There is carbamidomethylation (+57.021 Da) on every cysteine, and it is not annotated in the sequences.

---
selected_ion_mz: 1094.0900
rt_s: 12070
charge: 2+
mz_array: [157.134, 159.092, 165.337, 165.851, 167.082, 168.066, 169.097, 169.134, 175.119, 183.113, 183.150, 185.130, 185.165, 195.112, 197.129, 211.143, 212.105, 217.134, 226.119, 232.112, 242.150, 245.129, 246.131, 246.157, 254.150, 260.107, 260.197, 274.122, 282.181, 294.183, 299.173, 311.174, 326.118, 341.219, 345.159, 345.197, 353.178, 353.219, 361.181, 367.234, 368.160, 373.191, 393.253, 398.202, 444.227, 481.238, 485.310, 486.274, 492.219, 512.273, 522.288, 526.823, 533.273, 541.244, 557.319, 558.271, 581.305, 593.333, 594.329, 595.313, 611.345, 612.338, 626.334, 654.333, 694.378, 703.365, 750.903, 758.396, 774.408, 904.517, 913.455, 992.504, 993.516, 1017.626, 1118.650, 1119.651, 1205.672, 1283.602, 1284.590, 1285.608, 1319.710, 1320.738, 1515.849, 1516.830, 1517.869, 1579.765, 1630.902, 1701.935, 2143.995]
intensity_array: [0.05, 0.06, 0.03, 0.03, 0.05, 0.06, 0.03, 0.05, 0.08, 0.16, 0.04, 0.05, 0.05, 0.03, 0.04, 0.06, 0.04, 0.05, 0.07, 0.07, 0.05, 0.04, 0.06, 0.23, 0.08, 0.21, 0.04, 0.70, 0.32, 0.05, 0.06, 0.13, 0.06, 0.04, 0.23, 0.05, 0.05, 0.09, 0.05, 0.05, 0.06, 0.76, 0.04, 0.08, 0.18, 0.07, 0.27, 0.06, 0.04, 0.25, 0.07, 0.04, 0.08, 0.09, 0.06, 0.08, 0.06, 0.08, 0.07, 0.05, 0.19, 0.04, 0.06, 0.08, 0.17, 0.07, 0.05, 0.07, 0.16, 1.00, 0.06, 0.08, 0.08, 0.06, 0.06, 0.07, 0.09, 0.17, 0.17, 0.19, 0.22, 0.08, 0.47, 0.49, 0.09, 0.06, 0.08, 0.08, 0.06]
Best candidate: ICVIAN(+0.98)PVNSTIPITAEVFK
Est. probability: 0.95
Mods: deamidation on N6 | Theoretical neutral mass: 2186.1657 Da | Mass error: -0.1 ppm | Backbone bonds with an ion: 14 of 19 | From protein: Malate dehydrogenase, mitochondrial (MDH2, P40926) | Position in protein: 137-156 | Residues whose order the peaks leave open: I1-C2, P7-V8, T11-I12, P13-I14, F19-K20
Assignments: {"246.131": "a2", "274.122": "b2", "294.183": "y2", "311.174": "internal PVN", "345.197": "a3", "373.191": "b3", "393.253": "y3", "398.202": "internal PVNS", "444.227": "internal CVIA", "486.274": "b4", "512.273": "internal PITAE", "522.288": "y4", "557.319": "b5", "593.333": "y5", "594.329": "y11-H2O++", "611.345": "internal PITAEV", "612.338": "internal PVNSTI", "654.333": "b6-H2O", "694.378": "y6", "904.517": "y8", "1118.650": "y10", "1119.651": "y10 iso1", "1205.672": "y11", "1319.710": "y12", "1515.849": "y14", "1701.935": "y16"}

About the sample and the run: Sampled organism(s): Homo sapiens. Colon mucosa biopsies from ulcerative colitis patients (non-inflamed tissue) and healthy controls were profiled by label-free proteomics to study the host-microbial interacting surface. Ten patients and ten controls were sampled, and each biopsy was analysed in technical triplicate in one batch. Sample conditions: material: colon mucosa biopsy (sigmoid); clinical group: ulcerative colitis (non-inflamed tissue); method: nanoLC C18, Q Exactive Plus, positive DDA, label-free. For these spectra the fragmentation method was HCD.